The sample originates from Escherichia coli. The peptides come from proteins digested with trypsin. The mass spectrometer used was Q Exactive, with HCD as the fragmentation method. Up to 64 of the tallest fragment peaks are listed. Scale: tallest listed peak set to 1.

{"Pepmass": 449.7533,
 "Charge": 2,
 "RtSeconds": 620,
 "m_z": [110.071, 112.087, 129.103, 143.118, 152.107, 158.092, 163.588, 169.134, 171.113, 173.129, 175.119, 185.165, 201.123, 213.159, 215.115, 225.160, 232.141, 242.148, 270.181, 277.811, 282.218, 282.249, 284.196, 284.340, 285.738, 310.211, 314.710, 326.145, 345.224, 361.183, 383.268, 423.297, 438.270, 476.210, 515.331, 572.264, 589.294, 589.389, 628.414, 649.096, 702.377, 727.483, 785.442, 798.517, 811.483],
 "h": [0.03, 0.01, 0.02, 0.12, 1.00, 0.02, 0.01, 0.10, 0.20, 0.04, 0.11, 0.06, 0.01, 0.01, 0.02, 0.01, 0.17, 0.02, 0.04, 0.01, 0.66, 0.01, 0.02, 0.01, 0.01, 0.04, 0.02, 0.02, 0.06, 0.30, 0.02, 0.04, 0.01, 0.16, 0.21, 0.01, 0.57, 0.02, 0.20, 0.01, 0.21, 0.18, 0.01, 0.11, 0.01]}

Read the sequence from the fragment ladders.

The neutral mass of the precursor (m/z 449.7533, 2+) is 897.492 Da.

The y series is read from the C-terminus and starts from water plus a proton (19.018):
y1 175.119: +156.101 = R
y2 232.141: +57.022 = G
y3 361.183: +129.042 = E
y4 476.210: +115.027 = D
y5 589.294: +113.084 = L/I
y6 702.377: +113.083 = L/I
Remaining mass between the last y ion and MH+: 196.12 = a gap that could be P + V

Reading the b ions from the N-terminus, with a proton (1.007) as the start:
b 310.211: +309.204 = a gap of unknown composition
b 423.297: +113.086 = L/I

Putting the steps together: [196.12 Da]LLDEGR. This is not a full sequence. Leu and Ile weigh the same, so both are written L.

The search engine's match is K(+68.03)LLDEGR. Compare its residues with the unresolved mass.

The gap of 196.12 is K(+68.03), calculated 196.121.
The peptide's calculated mass is 897.492 Da.

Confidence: 0.99
Assigned peaks: a(2)+ at 282.218, y(5)+ at 589.294, y(3)+ at 361.183, y(6)+ at 702.377, y(2)+ at 232.141, y(4)+ at 476.210, y(1)+ at 175.119, a(1)+ at 169.134, b(3)+ at 423.297, b(2)+ at 310.211, y(1)-NH3+ at 158.092, y(2)-NH3+ at 215.115, y(5)-NH3+ at 572.264, Imm-R-NH3 at 112.087